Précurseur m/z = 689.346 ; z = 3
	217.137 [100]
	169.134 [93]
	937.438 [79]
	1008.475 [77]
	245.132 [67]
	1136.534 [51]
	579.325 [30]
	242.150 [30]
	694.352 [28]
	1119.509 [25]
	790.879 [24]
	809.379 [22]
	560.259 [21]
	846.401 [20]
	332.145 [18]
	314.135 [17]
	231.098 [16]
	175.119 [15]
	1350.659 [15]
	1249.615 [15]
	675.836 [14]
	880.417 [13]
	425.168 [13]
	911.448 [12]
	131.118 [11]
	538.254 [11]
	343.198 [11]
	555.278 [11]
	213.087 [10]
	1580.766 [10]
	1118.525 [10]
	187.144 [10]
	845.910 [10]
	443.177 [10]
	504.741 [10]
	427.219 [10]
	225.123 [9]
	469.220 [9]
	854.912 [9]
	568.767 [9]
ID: LMLQTETIQAGADDFKER
Conf.: 99%
Competing matches: none
Matched intensity: 82%
Bonds covered: 13 of 17
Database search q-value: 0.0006
Source protein: Phakinin (BFSP2, Q13515)
Organism: Homo sapiens
Precursor neutral mass: 2065.016 Da
Order not fixed by the main ion series: L1-M2, T5-E6, F15-E17
Peaks accounted for: y1 175.119 | internal-TE-H2O 213.087 | a2 217.137 | internal-TE 231.098 | internal-LQ 242.150 | b2 245.132 | internal-TET-H2O 314.135 | internal-TET 332.145 | internal-LQT 343.198 | y8 2+ 469.220 | y9 2+ 504.741 | y10-NH3 2+ 560.259 | y10 2+ 568.767 | y4 579.325 | y12 2+ 675.836 | y5 694.352 | y14 2+ 790.879 | y6 809.379 | y15-H2O 2+ 845.910 | y15-NH3 2+ 846.401 | y15 2+ 854.912 | y7 880.417 | y16 2+ 911.448 | y8 937.438 | y9 1008.475 | y10-H2O 1118.525 | y10-NH3 1119.509 | y10 1136.534 | y11 1249.615 | y12 1350.659 | y14 1580.766

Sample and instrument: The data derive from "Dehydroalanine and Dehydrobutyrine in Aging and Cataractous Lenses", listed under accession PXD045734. This sample is of Homo sapiens origin. The sample: material: lens fiber cells; extract: urea-insoluble fraction. Protease for the digest: trypsin. Data were collected with HCD fragmentation on Q Exactive.